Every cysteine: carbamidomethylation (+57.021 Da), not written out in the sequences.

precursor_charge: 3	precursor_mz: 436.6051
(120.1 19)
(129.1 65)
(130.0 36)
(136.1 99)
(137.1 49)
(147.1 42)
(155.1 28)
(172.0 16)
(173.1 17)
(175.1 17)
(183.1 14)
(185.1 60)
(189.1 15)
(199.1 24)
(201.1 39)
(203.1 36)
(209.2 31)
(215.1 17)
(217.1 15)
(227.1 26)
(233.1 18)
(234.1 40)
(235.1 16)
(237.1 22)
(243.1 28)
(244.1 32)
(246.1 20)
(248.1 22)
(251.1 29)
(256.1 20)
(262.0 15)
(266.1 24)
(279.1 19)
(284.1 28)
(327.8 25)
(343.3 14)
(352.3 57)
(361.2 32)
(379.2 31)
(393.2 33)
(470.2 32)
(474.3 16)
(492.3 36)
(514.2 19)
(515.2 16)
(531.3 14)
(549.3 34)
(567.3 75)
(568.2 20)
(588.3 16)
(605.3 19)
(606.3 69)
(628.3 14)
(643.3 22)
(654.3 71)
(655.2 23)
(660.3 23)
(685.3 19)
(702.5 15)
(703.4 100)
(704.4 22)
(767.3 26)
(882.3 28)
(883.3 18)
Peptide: K[Label:13C(6)15N(2)]ELLLPGNNR[Label:13C(6)15N(4)]K[Label:13C(6)15N(2)] - 0.99
Modifications: a heavy SILAC label on K1, a heavy SILAC label on R10 and a heavy SILAC label on K11; Chemical formula: C38[13C]18H100N10[15N]8O16; Share of listed intensity explained: 25%; Backbone bonds with an ion: 7 of 10; Protein's organism: Homo sapiens; Observed mass: 1306.793 Da; Order taken from the database: K1-E2, N8-R10
Fragment matches: 155.1 is y1, 203.1 is y5+++, 248.1 is b2-H2O, 266.1 is b2, 361.2 is b3-H2O, 379.2 is b3, 474.3 is b4-H2O, 492.3 is b4, 531.3 is y4-H2O, 549.3 is y4, 606.3 is y5, 702.5 is b6, 703.4 is y6, 704.4 is y6 isotope

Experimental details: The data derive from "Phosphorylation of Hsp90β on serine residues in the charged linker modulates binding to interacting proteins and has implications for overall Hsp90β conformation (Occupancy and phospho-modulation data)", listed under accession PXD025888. Biological source: Homo sapiens. The instrument was Orbitrap Fusion. The fragment scans are low resolution (about ±0.5 m/z).